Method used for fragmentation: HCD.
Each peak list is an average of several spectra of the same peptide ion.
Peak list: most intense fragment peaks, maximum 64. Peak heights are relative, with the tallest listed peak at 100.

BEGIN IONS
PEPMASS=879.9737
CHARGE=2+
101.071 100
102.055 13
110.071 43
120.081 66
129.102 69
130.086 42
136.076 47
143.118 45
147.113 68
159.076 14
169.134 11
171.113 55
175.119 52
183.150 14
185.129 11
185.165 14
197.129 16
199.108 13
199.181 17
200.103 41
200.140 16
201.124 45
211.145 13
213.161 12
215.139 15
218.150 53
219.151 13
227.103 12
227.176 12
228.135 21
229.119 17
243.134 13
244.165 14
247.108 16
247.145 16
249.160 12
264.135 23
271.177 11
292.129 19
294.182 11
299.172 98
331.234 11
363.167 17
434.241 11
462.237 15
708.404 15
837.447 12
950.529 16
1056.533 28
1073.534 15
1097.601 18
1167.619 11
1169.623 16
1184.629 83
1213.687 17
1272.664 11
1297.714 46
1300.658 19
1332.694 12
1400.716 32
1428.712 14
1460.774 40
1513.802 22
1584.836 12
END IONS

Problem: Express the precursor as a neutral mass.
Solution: Using (m/z − 1.00728) × 2, the mass is 1757.933 Da.

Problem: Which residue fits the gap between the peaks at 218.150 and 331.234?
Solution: Observed 113.084, residue mass 113.084, matched to leucine or isoleucine (L/I).

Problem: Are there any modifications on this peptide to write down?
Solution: Yes - a sodium ion in place of a proton on E9.

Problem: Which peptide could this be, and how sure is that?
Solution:
* VAQYISFLELNQIAK with a sodium ion in place of a proton (+21.982 Da); the site is not settled, confident, 99%

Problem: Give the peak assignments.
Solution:
ion	m/z
y1	147.113
y2	218.150
y3	331.234
y7	837.447
y8	950.529
y9	1097.601
y10	1184.629
y11	1297.714
y12	1460.774
b2	171.113
b3	299.172
b4	462.237
b9	1073.534
b11	1300.658
b12	1428.712
y1-H2O	129.102
y1-NH3	130.086
y2-H2O	200.140
y2-NH3	201.124
a2	143.118
a3	271.177
a4	434.241
a11	1272.664
a12	1400.716
internal IA	185.129
internal AQ	200.103
internal LN	228.135
internal QY-CO	264.135
internal QY	292.129
internal AQY	363.167
imm. Q	101.071
imm. F	120.081
imm. Y	136.076
y2 isotope	219.151